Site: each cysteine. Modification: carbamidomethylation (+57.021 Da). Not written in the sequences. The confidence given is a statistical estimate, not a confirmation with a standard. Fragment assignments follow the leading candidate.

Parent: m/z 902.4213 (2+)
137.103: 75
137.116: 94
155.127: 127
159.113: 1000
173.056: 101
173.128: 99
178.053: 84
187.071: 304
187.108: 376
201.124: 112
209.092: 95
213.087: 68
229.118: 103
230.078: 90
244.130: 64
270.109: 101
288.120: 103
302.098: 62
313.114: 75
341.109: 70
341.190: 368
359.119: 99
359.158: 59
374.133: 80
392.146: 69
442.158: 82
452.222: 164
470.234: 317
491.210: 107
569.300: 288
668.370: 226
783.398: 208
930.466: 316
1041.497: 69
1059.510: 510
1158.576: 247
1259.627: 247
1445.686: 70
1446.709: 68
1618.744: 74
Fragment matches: 155.127: y1, 341.190: y3, 470.234: y4, 569.300: y5, 668.370: y6, 783.398: y7, 930.466: y8, 1059.510: y9, 1158.576: y10, 1259.627: y11, 1445.686: y13, 187.108: b2, 244.130: b3, 359.158: b4, 137.116: y1-H2O, 452.222: y4-H2O, 1041.497: y9-H2O, 159.113: a2, 173.056: int. GD, 173.128: int. TV-CO, 187.071: int. GE, 201.124: int. TV, 229.118: int. VE, 230.078: int. GDG, 270.109: int. GET-H2O, 288.120: int. GET, 302.098: int. DGE, 359.119: int. GDGE, 374.133: int. EFD-H2O, 392.146: int. EFD
Proposed peptide: SVGDGETVEFDVVEGEK[+8.0142] (99%)
Molecular formula: C70[13C]6H118N16[15N]2O32
Calculated monoisotopic mass: 1802.8302 Da
Mass error: -1.2 ppm
Explained intensity: 88%
Bond coverage: 13 of 16
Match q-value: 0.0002

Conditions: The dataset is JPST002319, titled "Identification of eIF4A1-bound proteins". The material is from Homo sapiens. The study identifies proteins bound to the translation initiation factor eIF4A1 in HEK293 cells. Lysates from unlabelled naive cells and heavy-labelled cells expressing SBP-tagged eIF4A1 were subjected to streptavidin pulldown and pooled for a single SILAC LC-MS/MS analysis. Sample conditions: strain: HEK293; material: cells; extract: streptavidin pulldown; silac mix: light naive cells vs heavy SBP-tagged eIF4A1-expressing cells. The peptides come from proteins digested with trypsin. MS used: Q Exactive.